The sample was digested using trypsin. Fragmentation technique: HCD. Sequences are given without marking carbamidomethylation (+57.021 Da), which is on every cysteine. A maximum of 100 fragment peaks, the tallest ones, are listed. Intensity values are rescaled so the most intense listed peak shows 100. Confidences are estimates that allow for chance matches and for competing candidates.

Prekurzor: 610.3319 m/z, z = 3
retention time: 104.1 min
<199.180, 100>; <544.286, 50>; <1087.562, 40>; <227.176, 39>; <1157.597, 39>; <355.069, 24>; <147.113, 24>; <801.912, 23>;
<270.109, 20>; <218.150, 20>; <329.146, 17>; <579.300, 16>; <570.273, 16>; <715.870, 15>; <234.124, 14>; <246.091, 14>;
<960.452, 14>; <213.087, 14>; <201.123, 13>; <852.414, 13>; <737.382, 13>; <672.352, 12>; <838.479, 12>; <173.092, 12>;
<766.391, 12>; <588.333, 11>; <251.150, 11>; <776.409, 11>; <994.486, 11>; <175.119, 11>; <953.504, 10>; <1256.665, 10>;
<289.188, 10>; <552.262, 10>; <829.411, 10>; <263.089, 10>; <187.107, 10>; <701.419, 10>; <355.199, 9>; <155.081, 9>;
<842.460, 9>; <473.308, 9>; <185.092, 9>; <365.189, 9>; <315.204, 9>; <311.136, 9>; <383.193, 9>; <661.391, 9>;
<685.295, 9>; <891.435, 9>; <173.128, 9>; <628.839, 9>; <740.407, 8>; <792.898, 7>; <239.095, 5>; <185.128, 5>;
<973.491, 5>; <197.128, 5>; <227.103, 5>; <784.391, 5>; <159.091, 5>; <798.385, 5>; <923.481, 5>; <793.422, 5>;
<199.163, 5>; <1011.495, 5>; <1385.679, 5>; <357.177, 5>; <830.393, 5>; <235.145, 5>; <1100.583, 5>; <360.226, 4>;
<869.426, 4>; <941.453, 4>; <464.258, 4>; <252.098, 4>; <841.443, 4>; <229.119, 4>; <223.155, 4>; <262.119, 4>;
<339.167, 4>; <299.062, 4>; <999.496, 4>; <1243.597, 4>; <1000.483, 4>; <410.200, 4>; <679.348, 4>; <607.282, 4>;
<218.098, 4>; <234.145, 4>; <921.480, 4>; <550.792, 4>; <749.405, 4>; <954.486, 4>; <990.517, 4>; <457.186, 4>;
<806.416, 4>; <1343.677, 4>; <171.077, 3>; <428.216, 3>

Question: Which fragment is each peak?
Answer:
147.113 y(1)
218.150 y(2)
289.188 y(3)
360.226 y(4)
473.308 y(5)
588.333 y(6)
701.419 y(7)
838.479 y(8)
953.504 y(9)
1100.583 y(10)
550.792 y(10) 2+
1157.597 y(11)
579.300 y(11) 2+
1256.665 y(12)
628.839 y(12) 2+
672.352 y(13) 2+
715.870 y(14) 2+
766.391 y(15) 2+
801.912 y(16) 2+
227.176 b(2)
806.416 b(16) 2+
201.123 y(2)-NH3
792.898 y(16)-H2O 2+
973.491 b(10)-H2O
199.180 a(2)
155.081 int AT-H2O
173.092 int AT
185.128 int IA
187.107 int SV
223.155 int HL-CO
229.119 int LD
251.150 int HL
457.186 int GFDH

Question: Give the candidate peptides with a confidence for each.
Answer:
1. IIATSSVGFDHLDIAAAK	99%
Further peaks fit a co-eluting peptide: DPGLMMVPVDDHLVHR, charge 3, m/z 610.97; its peaks: y(1) 175.119, b(2) 213.087, b(3) 270.109, b(4) 383.193, y(5) 661.391, y(8) 990.517, y(9) 1087.562